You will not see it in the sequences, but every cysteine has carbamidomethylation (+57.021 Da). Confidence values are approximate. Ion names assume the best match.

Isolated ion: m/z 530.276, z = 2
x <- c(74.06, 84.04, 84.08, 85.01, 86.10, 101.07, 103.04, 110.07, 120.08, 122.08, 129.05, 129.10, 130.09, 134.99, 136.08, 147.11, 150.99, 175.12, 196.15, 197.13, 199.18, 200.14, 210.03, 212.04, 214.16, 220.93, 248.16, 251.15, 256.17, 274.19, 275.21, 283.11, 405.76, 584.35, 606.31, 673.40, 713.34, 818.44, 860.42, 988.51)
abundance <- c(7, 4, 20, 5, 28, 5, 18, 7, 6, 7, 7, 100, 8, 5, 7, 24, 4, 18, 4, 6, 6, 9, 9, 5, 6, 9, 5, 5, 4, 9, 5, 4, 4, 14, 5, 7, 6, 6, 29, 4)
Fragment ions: 74.06: T immonium | 84.08: K-NH3 immonium | 120.08: F immonium | 129.10: y(1)-H2O | 130.09: y(1)-NH3 | 136.08: Y immonium | 147.11: y(1) | 200.14: b(2) | 248.16: y(2) | 713.34: y(6) | 860.42: y(7) | 988.51: y(8)
Interpretation: AKFNYSTTK
Chance of being right: 99%
Modified residues: none | Formula: C48H74N12O15 | Monoisotopic mass: 1058.5397 Da | Intensity explained: 51% | Backbone bonds with an ion: 5 of 8 | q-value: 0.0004 | Protein's organism: Saccharomyces cerevisiae

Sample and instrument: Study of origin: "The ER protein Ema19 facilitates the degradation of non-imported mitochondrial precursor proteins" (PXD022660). Organisms in this study: Chlamydomonas reinhardtii and Saccharomyces cerevisiae. The sample: material: cell lysate; medium: full medium with 2% glucose; extract: GFP-Trap co-immunoprecipitation, on-bead tryptic digest. The digestion used trypsin. MS instrument: Q Exactive HF. Processing: isotope clusters collapsed and converted to charge 1; other peaks left as measured.